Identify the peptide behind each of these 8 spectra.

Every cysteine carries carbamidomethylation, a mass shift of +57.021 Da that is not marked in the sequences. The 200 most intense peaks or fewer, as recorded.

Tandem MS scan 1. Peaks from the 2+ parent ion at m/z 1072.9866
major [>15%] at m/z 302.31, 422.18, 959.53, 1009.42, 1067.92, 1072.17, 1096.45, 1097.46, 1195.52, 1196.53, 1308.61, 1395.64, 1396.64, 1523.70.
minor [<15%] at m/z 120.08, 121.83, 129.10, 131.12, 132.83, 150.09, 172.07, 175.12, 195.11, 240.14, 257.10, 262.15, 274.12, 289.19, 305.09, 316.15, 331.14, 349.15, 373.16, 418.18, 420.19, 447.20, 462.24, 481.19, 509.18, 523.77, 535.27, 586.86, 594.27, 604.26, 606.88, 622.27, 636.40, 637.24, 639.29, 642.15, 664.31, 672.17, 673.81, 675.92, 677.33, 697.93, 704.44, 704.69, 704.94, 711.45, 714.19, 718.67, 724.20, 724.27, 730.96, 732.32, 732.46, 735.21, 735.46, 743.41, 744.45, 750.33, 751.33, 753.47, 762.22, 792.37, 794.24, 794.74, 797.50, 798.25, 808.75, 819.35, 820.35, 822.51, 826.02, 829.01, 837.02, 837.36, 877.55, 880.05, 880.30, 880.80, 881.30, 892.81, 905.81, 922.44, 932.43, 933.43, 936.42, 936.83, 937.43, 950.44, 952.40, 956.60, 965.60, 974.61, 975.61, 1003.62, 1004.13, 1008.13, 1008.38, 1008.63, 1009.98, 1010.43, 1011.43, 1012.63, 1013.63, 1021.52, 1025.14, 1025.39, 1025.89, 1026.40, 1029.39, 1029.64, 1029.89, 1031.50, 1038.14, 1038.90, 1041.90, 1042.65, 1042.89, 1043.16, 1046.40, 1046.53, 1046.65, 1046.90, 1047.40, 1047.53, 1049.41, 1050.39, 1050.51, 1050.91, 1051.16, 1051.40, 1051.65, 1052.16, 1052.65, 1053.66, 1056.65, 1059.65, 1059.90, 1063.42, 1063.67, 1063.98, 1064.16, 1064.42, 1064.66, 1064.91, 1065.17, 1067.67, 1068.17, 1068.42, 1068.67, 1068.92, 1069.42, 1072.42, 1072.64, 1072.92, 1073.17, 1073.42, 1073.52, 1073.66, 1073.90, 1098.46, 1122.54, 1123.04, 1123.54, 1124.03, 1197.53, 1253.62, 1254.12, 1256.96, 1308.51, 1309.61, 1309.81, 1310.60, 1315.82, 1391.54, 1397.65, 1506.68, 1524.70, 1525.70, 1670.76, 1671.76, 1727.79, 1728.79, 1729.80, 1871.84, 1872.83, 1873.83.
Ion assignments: 175.12 [y1+], 262.15 [y2+], 422.18 [y3+], 535.27 [y4+], 664.31 [y5+], 792.37 [y6+], 952.40 [y7+], 1009.42 [y8+], 1096.45 [y9+], 1195.52 [y10+], 1308.61 [y11+], 1395.64 [y12+], 1523.70 [y13+], 1670.76 [y14+], 1727.79 [y15+], 1871.84 [y17+], 936.42 [y17++], 274.12 [b2+], 331.14 [b3+], 418.18 [b4+], 622.27 [b6+], 750.33 [b7+], 837.36 [b8+], 950.44 [b9+], 1506.68 [y13-NH3+], 604.26 [b6-H2O+], 732.32 [b7-H2O+], 819.35 [b8-H2O+], 932.43 [b9-H2O+], 1031.50 [b10-H2O+], 594.27 [a6+], 922.44 [a9+], 1063.98 [precursor-H2O++], 305.09 [internal CGS], 349.15 [internal GSGF], 420.19 [internal SGFQ], 120.08 [immonium F], 751.33 [b7+ iso1], 820.35 [b8-H2O+ iso1], 933.43 [b9-H2O+ iso1], 1010.43 [y8+ iso1], 1011.43 [y8+ iso2], 1097.46 [y9+ iso1], 1098.46 [y9+ iso2], 1196.53 [y10+ iso1], 1197.53 [y10+ iso2], 1309.61 [y11+ iso1], 1310.60 [y11+ iso2], 1396.64 [y12+ iso1], 1397.65 [y12+ iso2], 1524.70 [y13+ iso1], 1525.70 [y13+ iso2], 1671.76 [y14+ iso1], 1728.79 [y15+ iso1], 1729.80 [y15+ iso2], 1872.83 [y17+ iso1], 1873.83 [y17+ iso2]
Leading candidate: LCGSGFQSIVSGCQEICSR
Conf.: very strong, 99%
Chemical formula: C86H141N27O31S3 | Monoisotopic mass: 2143.9449 Da | Precursor mass error: +6.4 ppm | Explained intensity: 53% | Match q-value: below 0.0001 | Order not shown by the fragments: L1-C2

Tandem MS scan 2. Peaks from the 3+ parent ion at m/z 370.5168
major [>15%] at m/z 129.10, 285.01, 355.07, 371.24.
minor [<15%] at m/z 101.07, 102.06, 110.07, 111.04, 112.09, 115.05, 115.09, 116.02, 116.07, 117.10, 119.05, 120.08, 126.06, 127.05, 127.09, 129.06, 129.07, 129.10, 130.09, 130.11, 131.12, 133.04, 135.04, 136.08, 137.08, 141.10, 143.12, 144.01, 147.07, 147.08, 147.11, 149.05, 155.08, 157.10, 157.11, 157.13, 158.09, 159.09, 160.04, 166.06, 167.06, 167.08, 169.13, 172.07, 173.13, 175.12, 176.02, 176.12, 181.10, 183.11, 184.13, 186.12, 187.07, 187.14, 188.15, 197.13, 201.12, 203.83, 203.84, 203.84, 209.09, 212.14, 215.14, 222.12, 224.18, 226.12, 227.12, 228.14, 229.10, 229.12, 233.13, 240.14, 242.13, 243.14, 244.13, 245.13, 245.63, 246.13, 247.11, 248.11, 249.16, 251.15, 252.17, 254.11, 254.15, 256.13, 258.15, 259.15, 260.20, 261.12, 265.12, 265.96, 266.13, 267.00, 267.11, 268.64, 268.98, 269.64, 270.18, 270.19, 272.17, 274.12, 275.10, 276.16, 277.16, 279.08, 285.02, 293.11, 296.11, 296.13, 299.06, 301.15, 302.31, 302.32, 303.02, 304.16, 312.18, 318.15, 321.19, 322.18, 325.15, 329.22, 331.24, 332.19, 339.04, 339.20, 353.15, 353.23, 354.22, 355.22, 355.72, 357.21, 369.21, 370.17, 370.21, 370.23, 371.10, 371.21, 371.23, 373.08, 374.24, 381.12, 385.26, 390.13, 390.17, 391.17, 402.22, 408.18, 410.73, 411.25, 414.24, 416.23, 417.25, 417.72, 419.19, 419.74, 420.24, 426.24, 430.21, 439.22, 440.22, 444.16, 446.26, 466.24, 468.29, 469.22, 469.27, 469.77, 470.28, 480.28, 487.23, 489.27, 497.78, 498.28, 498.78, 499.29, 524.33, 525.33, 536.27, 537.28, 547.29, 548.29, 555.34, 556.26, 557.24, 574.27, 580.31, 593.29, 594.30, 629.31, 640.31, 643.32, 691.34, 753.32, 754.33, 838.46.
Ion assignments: 147.11 [y1+], 276.16 [y2+], 439.22 [y3+], 536.27 [y4+], 268.64 [y4++], 593.29 [y5+], 753.32 [y6+], 244.13 [b2+], 357.21 [b3+], 574.27 [b5+], 129.10 [y1-H2O+], 130.09 [y1-NH3+], 258.15 [y2-H2O+], 226.12 [b2-H2O+], 339.20 [b3-H2O+], 556.26 [b5-H2O+], 557.24 [b5-NH3+], 329.22 [a3+], 102.06 [immonium E], 133.04 [immonium C(cam)], 136.08 [immonium Y], 130.11 [y1-H2O+ iso1], 137.08 [immonium Y iso1], 227.12 [b2-H2O+ iso1], 259.15 [y2-H2O+ iso1], 277.16 [y2+ iso1], 440.22 [y3+ iso1], 537.28 [y4+ iso1], 594.30 [y5+ iso1], 754.33 [y6+ iso1]
Leading candidate: DKLCGPYEK
Conf.: very strong, 99%
Chemical formula: C48H76N12O16S | Monoisotopic mass: 1108.5223 Da | Precursor mass error: +5.6 ppm | Explained intensity: 23% | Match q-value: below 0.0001 | Order not shown by the fragments: D1-K2

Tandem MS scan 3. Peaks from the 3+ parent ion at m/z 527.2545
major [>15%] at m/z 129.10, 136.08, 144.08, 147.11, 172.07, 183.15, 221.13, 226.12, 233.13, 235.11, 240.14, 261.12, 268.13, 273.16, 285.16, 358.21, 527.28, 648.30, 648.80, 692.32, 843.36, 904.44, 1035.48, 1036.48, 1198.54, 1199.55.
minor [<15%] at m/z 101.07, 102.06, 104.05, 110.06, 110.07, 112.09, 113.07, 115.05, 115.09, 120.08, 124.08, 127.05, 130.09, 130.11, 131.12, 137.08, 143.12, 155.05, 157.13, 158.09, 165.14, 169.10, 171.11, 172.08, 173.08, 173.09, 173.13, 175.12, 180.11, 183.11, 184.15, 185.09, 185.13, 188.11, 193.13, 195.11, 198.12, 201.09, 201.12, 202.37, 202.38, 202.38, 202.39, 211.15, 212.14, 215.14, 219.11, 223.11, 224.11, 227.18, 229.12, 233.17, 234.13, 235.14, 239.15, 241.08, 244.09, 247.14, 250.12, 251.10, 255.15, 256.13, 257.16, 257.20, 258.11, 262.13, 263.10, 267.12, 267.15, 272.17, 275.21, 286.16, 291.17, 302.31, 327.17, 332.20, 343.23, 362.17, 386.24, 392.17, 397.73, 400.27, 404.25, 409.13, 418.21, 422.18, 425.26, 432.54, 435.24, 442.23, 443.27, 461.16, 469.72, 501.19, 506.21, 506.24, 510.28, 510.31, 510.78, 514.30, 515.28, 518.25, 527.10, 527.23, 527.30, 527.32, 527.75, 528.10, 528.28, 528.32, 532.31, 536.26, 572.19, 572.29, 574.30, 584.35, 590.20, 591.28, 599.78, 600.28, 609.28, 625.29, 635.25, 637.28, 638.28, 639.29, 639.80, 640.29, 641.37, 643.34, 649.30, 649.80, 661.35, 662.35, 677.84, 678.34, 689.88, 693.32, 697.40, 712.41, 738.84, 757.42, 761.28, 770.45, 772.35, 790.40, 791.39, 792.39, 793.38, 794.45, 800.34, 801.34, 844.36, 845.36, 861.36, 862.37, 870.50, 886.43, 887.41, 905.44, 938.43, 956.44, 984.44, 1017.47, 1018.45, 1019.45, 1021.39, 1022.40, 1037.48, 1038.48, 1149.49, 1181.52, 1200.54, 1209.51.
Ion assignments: 147.11 [y1+], 275.21 [y2+], 404.25 [y3+], 532.31 [y4+], 661.35 [y5+], 790.40 [y6+], 904.44 [y7+], 1035.48 [y8+], 518.25 [y8++], 1198.54 [y9+], 599.78 [y9++], 648.30 [y10++], 432.54 [y10+++], 172.07 [b2+], 285.16 [b3+], 129.10 [y1-H2O+], 130.09 [y1-NH3+], 257.20 [y2-H2O+], 386.24 [y3-H2O+], 514.30 [y4-H2O+], 515.28 [y4-NH3+], 643.34 [y5-H2O+], 886.43 [y7-H2O+], 887.41 [y7-NH3+], 1017.47 [y8-H2O+], 1018.45 [y8-NH3+], 1181.52 [y9-NH3+], 639.29 [y10-H2O++], 639.80 [y10-NH3++], 155.05 [b2-NH3+], 267.15 [b3-H2O+], 268.13 [b3-NH3+], 772.35 [b7-H2O+], 144.08 [a2+], 257.16 [a3+], 392.17 [internal PYM], 501.19 [internal NEEQ], 506.21 [internal PYMN], 635.25 [internal PYMNE], 101.07 [immonium Q], 102.06 [immonium E], 104.05 [immonium M], 136.08 [immonium Y], 130.11 [y1-H2O+ iso1], 137.08 [immonium Y iso1], 173.08 [b2+ iso1], 286.16 [b3+ iso1], 600.28 [y9++ iso1], 648.80 [y10++ iso1], 649.30 [y10++ iso2], 649.80 [y10++ iso3], 662.35 [y5+ iso1], 905.44 [y7+ iso1], 1019.45 [y8-NH3+ iso1], 1036.48 [y8+ iso1], 1037.48 [y8+ iso2], 1038.48 [y8+ iso3], 1199.55 [y9+ iso1]
Leading candidate: NGIPYMNEEQEKK
Conf.: very strong, 99%
Chemical formula: C67H106N18O24S | Monoisotopic mass: 1578.7348 Da | Precursor mass error: +4.3 ppm | Explained intensity: 43% | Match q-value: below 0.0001 | Order not shown by the fragments: N1-G2

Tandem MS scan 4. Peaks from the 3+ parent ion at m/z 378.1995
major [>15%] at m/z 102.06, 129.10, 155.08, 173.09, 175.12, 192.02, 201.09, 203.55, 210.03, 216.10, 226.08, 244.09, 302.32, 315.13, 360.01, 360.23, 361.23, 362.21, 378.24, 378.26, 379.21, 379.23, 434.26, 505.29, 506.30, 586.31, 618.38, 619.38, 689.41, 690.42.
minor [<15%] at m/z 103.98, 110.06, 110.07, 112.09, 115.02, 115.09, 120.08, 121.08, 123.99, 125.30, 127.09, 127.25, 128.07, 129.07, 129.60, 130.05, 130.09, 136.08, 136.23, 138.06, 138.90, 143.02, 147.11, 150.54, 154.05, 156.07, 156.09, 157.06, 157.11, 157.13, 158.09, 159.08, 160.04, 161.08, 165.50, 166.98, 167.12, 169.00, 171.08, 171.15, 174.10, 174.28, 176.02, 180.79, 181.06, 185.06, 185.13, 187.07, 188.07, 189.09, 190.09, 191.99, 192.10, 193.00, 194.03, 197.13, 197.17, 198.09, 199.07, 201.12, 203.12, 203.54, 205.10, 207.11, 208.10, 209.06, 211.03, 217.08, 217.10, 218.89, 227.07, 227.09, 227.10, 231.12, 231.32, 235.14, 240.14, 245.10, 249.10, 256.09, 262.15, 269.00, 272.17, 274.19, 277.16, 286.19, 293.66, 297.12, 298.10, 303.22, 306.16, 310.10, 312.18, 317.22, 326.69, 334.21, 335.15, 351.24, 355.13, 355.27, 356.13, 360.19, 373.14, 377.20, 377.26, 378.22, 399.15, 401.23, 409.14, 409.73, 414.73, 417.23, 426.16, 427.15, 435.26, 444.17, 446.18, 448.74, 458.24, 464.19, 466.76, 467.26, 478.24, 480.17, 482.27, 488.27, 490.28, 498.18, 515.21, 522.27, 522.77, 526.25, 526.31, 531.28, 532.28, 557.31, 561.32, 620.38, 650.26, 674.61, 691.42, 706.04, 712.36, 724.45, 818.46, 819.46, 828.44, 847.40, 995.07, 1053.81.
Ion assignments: 147.11 [y1+], 303.22 [y2+], 434.26 [y3+], 505.29 [y4+], 618.38 [y5+], 689.41 [y6+], 818.46 [y7+], 409.73 [y7++], 466.76 [y8++], 531.28 [y9++], 201.09 [b2+], 315.13 [b3+], 444.17 [b4+], 515.21 [b5+], 129.10 [y1-H2O+], 130.09 [y1-NH3+], 286.19 [y2-NH3+], 417.23 [y3-NH3+], 488.27 [y4-NH3+], 458.24 [y8-NH3++], 522.27 [y9-H2O++], 297.12 [b3-H2O+], 298.10 [b3-NH3+], 426.16 [b4-H2O+], 427.15 [b4-NH3+], 498.18 [b5-NH3+], 173.09 [a2+], 355.13 [internal ENE-H2O], 373.14 [internal ENE], 102.06 [immonium E], 112.09 [immonium R-NH3], 174.10 [a2+ iso1], 356.13 [internal ENE-H2O iso1], 435.26 [y3+ iso1], 506.30 [y4+ iso1], 522.77 [y9-H2O++ iso1], 619.38 [y5+ iso1], 620.38 [y5+ iso2], 690.42 [y6+ iso1], 691.42 [y6+ iso2], 819.46 [y7+ iso1]
Leading candidate: AENEALAMRK
Conf.: very strong, 99%
Chemical formula: C46H81N15O16S | Monoisotopic mass: 1131.5706 Da | Precursor mass error: +5.3 ppm | Explained intensity: 35% | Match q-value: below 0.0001 | Order not shown by the fragments: none

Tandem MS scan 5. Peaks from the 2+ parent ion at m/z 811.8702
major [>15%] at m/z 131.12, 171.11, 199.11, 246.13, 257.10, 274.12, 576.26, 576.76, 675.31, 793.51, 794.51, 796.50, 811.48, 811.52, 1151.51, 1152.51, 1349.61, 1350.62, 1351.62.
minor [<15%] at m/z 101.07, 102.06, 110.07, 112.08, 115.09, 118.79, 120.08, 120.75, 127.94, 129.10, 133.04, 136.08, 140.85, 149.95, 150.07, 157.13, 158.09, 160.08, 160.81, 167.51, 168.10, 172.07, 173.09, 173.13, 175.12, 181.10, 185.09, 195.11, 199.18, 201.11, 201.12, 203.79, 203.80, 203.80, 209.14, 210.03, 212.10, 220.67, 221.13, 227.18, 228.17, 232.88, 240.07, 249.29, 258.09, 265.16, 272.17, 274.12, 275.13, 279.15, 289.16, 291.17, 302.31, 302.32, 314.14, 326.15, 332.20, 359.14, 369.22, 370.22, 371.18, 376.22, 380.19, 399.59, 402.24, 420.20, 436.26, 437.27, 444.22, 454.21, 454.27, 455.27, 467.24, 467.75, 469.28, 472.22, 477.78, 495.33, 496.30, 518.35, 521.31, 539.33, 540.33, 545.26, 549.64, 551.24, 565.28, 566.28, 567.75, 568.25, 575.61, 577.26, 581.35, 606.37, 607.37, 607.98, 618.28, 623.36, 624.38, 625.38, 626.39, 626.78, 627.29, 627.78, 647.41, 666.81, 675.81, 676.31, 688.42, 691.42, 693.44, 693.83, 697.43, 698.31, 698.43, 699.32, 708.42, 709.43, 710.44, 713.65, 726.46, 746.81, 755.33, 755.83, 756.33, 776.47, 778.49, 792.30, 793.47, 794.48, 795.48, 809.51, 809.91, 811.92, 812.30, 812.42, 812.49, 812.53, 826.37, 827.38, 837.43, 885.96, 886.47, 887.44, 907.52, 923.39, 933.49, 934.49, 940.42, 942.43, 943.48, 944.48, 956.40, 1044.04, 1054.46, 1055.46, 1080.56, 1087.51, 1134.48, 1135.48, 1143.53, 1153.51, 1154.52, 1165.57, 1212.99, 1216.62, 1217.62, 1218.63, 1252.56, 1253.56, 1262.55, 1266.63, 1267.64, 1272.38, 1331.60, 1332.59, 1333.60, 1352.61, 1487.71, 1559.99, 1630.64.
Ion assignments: 175.12 [y1+], 289.16 [y3+], 420.20 [y4+], 551.24 [y5+], 698.31 [y6+], 826.37 [y7+], 940.42 [y8+], 1054.46 [y9+], 1151.51 [y10+], 576.26 [y10++], 1252.56 [y11+], 626.78 [y11++], 1349.61 [y12+], 675.31 [y12++], 755.33 [y13++], 274.12 [b2+], 371.18 [b3+], 472.22 [b4+], 158.09 [y1-NH3+], 923.39 [y8-NH3+], 1134.48 [y10-NH3+], 567.75 [y10-NH3++], 1331.60 [y12-H2O+], 1332.59 [y12-NH3+], 746.81 [y13-NH3++], 454.21 [b4-H2O+], 246.13 [a2+], 171.11 [internal PT-CO], 181.10 [internal PT-H2O], 199.11 [internal PT], 212.10 [internal PN], 258.09 [internal CP], 326.15 [internal PNN], 359.14 [internal CPT], 101.07 [immonium Q], 120.08 [immonium F], 133.04 [immonium C(cam)], 275.13 [b2+ iso1], 568.25 [y10-NH3++ iso1], 576.76 [y10++ iso1], 577.26 [y10++ iso2], 627.29 [y11++ iso1], 627.78 [y11++ iso2], 675.81 [y12++ iso1], 676.31 [y12++ iso2], 699.32 [y6+ iso1], 755.83 [y13++ iso1], 756.33 [y13++ iso2], 827.38 [y7+ iso1], 1055.46 [y9+ iso1], 1135.48 [y10-NH3+ iso1], 1152.51 [y10+ iso1], 1153.51 [y10+ iso2], 1154.52 [y10+ iso3], 1253.56 [y11+ iso1], 1333.60 [y12-NH3+ iso1], 1350.62 [y12+ iso1], 1351.62 [y12+ iso2], 1352.61 [y12+ iso3]
Leading candidate: ICPTPNNQFMMGGR
Conf.: very strong, 99%
Chemical formula: C67H107N21O20S3 | Monoisotopic mass: 1621.7163 Da | Precursor mass error: +5.9 ppm | Explained intensity: 53% | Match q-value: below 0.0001 | Order not shown by the fragments: none

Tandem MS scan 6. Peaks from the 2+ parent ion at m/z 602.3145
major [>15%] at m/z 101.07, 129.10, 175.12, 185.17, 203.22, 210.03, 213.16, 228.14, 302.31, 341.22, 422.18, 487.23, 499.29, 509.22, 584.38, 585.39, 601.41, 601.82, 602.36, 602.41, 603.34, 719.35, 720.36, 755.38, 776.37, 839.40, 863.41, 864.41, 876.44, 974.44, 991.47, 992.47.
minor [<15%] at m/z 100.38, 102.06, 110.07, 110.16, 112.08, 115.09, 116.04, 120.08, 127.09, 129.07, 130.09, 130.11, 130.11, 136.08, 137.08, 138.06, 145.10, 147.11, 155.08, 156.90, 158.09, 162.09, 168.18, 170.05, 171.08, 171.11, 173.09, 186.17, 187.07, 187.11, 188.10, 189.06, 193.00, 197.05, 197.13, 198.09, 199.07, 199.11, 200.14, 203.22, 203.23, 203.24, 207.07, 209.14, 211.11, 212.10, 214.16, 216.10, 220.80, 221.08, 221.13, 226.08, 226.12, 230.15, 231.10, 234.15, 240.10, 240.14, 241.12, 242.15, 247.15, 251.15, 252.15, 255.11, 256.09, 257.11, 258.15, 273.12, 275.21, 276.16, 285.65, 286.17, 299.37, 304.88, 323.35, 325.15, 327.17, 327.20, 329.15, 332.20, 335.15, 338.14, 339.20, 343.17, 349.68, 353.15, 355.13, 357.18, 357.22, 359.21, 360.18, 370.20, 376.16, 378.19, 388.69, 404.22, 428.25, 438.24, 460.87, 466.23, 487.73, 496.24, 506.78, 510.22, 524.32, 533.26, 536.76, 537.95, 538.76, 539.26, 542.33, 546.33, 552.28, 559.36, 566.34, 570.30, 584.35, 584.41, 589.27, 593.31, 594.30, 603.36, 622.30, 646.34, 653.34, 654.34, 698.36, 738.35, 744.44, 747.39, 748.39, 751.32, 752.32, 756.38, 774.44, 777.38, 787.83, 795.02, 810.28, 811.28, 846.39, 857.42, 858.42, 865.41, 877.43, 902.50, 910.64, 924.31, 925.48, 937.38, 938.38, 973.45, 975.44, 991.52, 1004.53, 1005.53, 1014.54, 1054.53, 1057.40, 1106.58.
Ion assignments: 175.12 [y1+], 335.15 [y2+], 422.18 [y3+], 509.22 [y4+], 622.30 [y5+], 719.35 [y6+], 360.18 [y6++], 776.37 [y7+], 388.69 [y7++], 863.41 [y8+], 991.47 [y9+], 496.24 [y9++], 213.16 [b2+], 341.22 [b3+], 428.25 [b4+], 158.09 [y1-NH3+], 973.45 [y9-H2O+], 974.44 [y9-NH3+], 487.23 [y9-H2O++], 536.76 [y10-H2O++], 185.17 [a2+], 593.31 [precursor-H2O++], 127.09 [internal GP-CO], 155.08 [internal GP], 188.10 [internal QS-CO], 198.09 [internal QS-H2O], 200.14 [internal VQ-CO], 216.10 [internal QS], 228.14 [internal VQ], 255.11 [internal QSG-H2O], 273.12 [internal QSG], 101.07 [immonium Q], 186.17 [a2+ iso1], 214.16 [b2+ iso1], 487.73 [y9-H2O++ iso1], 510.22 [y4+ iso1], 720.36 [y6+ iso1], 777.38 [y7+ iso1], 864.41 [y8+ iso1], 865.41 [y8+ iso2], 975.44 [y9-NH3+ iso1], 992.47 [y9+ iso1]
Leading candidate: LVQSGPLSSCR
Conf.: very strong, 99%
Chemical formula: C49H86N16O17S | Monoisotopic mass: 1202.6078 Da | Precursor mass error: +5.6 ppm | Explained intensity: 44% | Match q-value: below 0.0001 | Order not shown by the fragments: L1-V2

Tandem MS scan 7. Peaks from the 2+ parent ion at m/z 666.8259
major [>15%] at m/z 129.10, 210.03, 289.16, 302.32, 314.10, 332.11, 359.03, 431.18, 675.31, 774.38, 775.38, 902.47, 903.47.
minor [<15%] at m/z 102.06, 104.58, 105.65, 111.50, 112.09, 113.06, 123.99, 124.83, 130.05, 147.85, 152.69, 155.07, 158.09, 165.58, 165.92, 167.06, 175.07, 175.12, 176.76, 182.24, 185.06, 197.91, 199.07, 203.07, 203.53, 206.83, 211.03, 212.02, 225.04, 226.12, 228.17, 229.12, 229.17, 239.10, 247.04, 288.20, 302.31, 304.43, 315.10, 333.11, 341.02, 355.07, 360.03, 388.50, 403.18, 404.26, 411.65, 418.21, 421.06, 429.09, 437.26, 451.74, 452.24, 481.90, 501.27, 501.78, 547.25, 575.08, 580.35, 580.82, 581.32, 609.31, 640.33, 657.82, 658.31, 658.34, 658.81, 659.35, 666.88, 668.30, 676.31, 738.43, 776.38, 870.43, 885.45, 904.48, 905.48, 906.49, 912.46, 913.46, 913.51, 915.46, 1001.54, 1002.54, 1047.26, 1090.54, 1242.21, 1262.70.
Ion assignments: 175.12 [y1+], 289.16 [y2+], 418.21 [y3+], 547.25 [y4+], 675.31 [y5+], 774.38 [y6+], 902.47 [y7+], 451.74 [y7++], 1001.54 [y8+], 501.27 [y8++], 609.31 [y10++], 203.07 [b2+], 332.11 [b3+], 431.18 [b4+], 658.34 [b6+], 158.09 [y1-NH3+], 885.45 [y7-NH3+], 185.06 [b2-H2O+], 314.10 [b3-H2O+], 640.33 [b6-H2O+], 175.07 [a2+], 403.18 [a4+], 657.82 [precursor-H2O++], 658.31 [precursor-NH3++], 228.17 [internal VK], 229.12 [internal EV], 102.06 [immonium E], 112.09 [immonium R-NH3], 315.10 [b3-H2O+ iso1], 333.11 [b3+ iso1], 452.24 [y7++ iso1], 501.78 [y8++ iso1], 658.81 [precursor-NH3++ iso1], 659.35 [b6+ iso1], 676.31 [y5+ iso1], 775.38 [y6+ iso1], 776.38 [y6+ iso2], 903.47 [y7+ iso1], 904.48 [y7+ iso2], 905.48 [y7+ iso3], 1002.54 [y8+ iso1]
Leading candidate: DSEVKVQEENR
Conf.: very strong, 99%
Chemical formula: C53H89N17O23 | Monoisotopic mass: 1331.6317 Da | Precursor mass error: +4.1 ppm | Explained intensity: 59% | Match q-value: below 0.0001 | Order not shown by the fragments: none

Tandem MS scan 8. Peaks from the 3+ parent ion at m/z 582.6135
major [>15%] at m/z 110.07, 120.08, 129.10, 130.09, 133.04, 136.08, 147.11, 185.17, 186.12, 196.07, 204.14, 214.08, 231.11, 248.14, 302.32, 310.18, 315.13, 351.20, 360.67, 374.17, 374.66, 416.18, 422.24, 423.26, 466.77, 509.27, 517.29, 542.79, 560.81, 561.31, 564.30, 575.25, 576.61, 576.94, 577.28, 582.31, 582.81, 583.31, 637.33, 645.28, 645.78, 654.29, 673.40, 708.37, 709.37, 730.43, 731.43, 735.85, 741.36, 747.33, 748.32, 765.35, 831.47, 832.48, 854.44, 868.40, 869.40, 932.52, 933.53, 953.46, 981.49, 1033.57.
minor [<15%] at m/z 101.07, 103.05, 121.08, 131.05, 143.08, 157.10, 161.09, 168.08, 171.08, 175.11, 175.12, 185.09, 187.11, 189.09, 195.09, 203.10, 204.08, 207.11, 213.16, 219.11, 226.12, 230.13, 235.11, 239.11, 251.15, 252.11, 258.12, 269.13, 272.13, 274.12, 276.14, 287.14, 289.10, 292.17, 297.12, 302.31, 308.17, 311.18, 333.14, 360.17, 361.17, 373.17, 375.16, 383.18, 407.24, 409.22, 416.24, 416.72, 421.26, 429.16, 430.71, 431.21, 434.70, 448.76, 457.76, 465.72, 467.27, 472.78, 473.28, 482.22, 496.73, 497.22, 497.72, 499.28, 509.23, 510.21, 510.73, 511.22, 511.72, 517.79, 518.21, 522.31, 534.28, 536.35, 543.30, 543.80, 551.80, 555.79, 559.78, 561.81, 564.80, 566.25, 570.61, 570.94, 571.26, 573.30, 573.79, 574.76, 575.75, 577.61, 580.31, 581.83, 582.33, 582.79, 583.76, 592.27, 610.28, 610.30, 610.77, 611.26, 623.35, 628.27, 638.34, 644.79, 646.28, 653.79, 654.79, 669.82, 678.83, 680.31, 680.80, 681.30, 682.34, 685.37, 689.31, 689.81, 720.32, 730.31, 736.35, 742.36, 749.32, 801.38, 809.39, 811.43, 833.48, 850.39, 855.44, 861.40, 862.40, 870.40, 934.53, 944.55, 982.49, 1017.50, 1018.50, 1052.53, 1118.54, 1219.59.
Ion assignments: 147.11 [y1+], 204.14 [y2+], 351.20 [y3+], 422.24 [y4+], 509.27 [y5+], 580.31 [y6+], 637.33 [y7+], 708.37 [y8+], 868.40 [y9+], 434.70 [y9++], 981.49 [y10+], 1118.54 [y11+], 559.78 [y11++], 1219.59 [y12+], 610.30 [y12++], 678.83 [y13++], 735.85 [y14++], 809.39 [y15++], 276.14 [b2+], 765.35 [b6+], 383.18 [b6++], 129.10 [y1-H2O+], 130.09 [y1-NH3+], 186.12 [y2-H2O+], 187.11 [y2-NH3+], 850.39 [y9-H2O+], 669.82 [y13-H2O++], 258.12 [b2-H2O+], 509.23 [b4-H2O+], 510.21 [b4-NH3+], 610.28 [b5-H2O+], 611.26 [b5-NH3+], 747.33 [b6-H2O+], 748.32 [b6-NH3+], 374.17 [b6-H2O++], 374.66 [b6-NH3++], 861.40 [b7-NH3+], 430.71 [b7-H2O++], 431.21 [b7-NH3++], 510.73 [b8-H2O++], 511.22 [b8-NH3++], 574.76 [b10-H2O++], 575.25 [b10-NH3++], 653.79 [b12-H2O++], 654.29 [b12-NH3++], 689.31 [b13-H2O++], 101.07 [a1+], 248.14 [a2+], 576.61 [precursor-H2O+++], 219.11 [internal AF], 239.11 [internal HT], 251.15 [internal HI], 252.11 [internal NH], 274.12 [internal IC], 287.14 [internal AGAS], 289.10 [internal CAG], 482.22 [internal HICA], 110.07 [immonium H], 120.08 [immonium F], 133.04 [immonium C(cam)], 121.08 [immonium F iso1], 375.16 [b6-NH3++ iso1], 511.72 [b8-NH3++ iso1], 575.75 [b10-NH3++ iso1], 576.94 [precursor-H2O+++ iso1], 577.28 [precursor-H2O+++ iso2], 577.61 [precursor-H2O+++ iso3], 638.34 [y7+ iso1], 654.79 [b12-NH3++ iso1], 689.81 [b13-H2O++ iso1], 709.37 [y8+ iso1], 736.35 [y14++ iso1], 749.32 [b6-NH3+ iso1], 862.40 [b7-NH3+ iso1], 869.40 [y9+ iso1], 870.40 [y9+ iso2], 982.49 [y10+ iso1]
Leading candidate: QFNHTHICAGASAFGK
Conf.: very strong, 99%
Chemical formula: C76H112N24O22S | Monoisotopic mass: 1744.8104 Da | Precursor mass error: +4.7 ppm | Explained intensity: 45% | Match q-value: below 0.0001 | Order not shown by the fragments: none

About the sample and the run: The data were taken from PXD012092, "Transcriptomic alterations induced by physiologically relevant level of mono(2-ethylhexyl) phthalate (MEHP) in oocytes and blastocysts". Sample origin: Bos taurus. The study tests whether a physiologically relevant residual level of MEHP (20 nM) during in vitro maturation of bovine oocytes alters the oocytes and the blastocysts derived from them. The oocytes were matured with or without MEHP for 22 h, and a feasibility proteomic comparison was made on pools of 200 mature oocytes per group (control and MEHP). Sample conditions: material: in vitro matured oocytes (pool of 200). Proteins were digested with trypsin. The experiment used Q Exactive as its mass spectrometer.